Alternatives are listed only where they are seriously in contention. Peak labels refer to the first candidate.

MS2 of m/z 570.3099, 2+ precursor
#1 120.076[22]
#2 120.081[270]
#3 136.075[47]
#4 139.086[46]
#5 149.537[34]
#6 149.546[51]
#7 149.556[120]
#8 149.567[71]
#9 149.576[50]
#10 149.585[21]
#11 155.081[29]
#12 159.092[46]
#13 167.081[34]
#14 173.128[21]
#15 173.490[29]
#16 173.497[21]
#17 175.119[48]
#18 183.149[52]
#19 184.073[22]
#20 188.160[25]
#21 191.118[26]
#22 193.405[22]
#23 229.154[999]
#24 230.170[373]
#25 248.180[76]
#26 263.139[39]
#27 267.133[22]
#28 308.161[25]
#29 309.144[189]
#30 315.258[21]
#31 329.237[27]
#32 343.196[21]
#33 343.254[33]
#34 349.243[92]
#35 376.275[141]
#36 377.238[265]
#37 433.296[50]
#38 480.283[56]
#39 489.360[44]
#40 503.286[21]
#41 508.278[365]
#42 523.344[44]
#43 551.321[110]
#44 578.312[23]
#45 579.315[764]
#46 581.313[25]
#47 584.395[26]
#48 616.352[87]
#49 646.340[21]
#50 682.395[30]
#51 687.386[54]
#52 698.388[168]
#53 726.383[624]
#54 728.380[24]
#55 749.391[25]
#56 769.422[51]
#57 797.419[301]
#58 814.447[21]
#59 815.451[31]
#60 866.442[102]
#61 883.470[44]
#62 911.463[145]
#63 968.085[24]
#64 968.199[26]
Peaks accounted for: y2+ at 229.154, y3+ at 343.196, b1+ at 377.238, b2+ at 508.278, b3+ at 579.315, b4+ at 726.383, b5+ at 797.419, b6+ at 911.463, a1+ at 349.243, a2+ at 480.283, a3+ at 551.321, a4+ at 698.388, a5+ at 769.422, a6+ at 883.470, imm(F) at 120.081, whole tag at 230.170
Rank 1: (tmt)-FMAFANPL
Certainty: very strong
Intensity explained: 69%
Bonds covered: 6 of 7
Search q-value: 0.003
Neutral mass: 1138.605 Da
Termini: one end was not made by the enzyme

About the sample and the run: Species of origin: Sus scrofa domesticus. Conditions of this sample: strain: Large White; material: myocardial tissue. The peptides result from digestion with trypsin. MS/MS on Orbitrap Fusion, fragmentation by HCD.